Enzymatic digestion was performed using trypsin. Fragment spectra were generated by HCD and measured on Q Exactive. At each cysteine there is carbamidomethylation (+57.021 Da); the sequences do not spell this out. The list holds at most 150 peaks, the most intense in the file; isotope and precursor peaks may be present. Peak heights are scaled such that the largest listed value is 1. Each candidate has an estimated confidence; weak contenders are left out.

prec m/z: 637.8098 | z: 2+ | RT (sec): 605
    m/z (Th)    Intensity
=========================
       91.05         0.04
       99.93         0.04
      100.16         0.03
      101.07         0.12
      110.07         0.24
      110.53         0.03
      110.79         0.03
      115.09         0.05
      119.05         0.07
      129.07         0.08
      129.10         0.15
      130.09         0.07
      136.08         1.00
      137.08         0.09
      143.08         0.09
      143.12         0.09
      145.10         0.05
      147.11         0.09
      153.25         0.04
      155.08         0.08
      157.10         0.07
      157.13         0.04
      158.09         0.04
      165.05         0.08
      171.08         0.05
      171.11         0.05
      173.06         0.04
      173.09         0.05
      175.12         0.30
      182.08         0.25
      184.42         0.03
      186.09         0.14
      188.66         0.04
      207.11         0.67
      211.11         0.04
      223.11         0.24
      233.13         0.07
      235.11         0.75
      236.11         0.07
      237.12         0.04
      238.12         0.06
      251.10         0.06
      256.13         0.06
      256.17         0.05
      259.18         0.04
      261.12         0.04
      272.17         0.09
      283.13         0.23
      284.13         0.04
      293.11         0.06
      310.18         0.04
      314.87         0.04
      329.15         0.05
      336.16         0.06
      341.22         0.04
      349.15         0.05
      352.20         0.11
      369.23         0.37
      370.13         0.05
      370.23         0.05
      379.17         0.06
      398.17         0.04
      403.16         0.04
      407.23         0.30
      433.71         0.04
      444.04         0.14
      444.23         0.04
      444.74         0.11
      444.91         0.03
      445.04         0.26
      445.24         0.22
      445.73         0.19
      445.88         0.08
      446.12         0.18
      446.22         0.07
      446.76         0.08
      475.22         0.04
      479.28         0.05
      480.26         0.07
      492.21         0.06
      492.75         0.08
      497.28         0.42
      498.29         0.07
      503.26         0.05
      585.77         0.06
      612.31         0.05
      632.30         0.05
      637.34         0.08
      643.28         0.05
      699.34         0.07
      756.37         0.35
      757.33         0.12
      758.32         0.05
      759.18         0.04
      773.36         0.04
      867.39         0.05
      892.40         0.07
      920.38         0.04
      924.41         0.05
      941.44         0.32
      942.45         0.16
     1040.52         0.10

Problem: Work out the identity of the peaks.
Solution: 175.12: y1; 272.17: y2; 369.23: y3; 497.28: y4; 612.31: y5; 699.34: y6; 756.37: y7; 941.44: y9; 1040.52: y10; 235.11: b2; 158.09: y1-NH3; 352.20: y3-NH3; 867.39: y8-NH3; 433.71: y8-H2O^2+; 924.41: y9-NH3; 207.11: a2; 129.10: int VG-CO; 143.12: int AV-CO; 157.10: int VG; 171.11: int AV; 186.09: int GQ; 101.07: Imm-Q; 136.08: Imm-Y; 137.08: Imm-Y 13C; 236.11: b2 13C; 370.23: y3 13C; 498.29: y4 13C; 942.45: y9 13C

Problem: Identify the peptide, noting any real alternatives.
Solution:
* YAVGQGSDQPPR: 0.99

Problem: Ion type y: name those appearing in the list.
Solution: y1, y2, y3, y4, y5, y6, y7, y9 and y10.

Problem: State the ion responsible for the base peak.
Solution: m/z 136.08 is identified as Imm-Y, representing the immonium ion of tyrosine.